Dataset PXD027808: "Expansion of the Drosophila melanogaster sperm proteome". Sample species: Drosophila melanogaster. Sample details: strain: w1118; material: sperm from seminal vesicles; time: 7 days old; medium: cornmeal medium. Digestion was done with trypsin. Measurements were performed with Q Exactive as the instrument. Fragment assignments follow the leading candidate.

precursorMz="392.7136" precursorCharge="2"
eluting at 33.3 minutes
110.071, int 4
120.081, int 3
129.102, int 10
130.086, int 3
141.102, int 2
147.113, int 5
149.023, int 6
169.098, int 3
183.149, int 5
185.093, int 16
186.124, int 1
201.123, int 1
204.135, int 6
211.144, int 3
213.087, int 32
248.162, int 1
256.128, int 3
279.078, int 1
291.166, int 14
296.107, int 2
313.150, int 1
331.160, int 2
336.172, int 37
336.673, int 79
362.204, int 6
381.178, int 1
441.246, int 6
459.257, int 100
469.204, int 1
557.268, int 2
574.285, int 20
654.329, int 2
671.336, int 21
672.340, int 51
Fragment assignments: 147.113 -> y1 +K, 204.135 -> y2 +G, 291.166 -> y3 +S, 362.204 -> y4 +A, 459.257 -> y5 +P, 574.285 -> y6 +D, 671.336 -> y7 +P, 336.172 -> y7++, 211.144 -> b2 +IP, 129.102 -> y1-H2O, 130.086 -> y1-NH3, 186.124 -> y2-H2O, 441.246 -> y5-H2O, 183.149 -> a2, 141.102 -> internal PA-CO, 169.098 -> internal PA, 185.093 -> internal PD-CO, 213.087 -> internal PD, 256.128 -> internal PAS, 313.150 -> internal PASG, 381.178 -> internal PDPA
Best match: IPDPASGK (secure)
PTMs: none; Molecular formula: C34H57N9O12; Calculated mass: 783.4127 Da; Mass error: -0.0 ppm; Bond coverage: 7 of 7; Source protein: Dynein heavy chain at 62B (Dhc62B, Q7KVA7); Taxon: Drosophila melanogaster; Residues the ladder does not order: none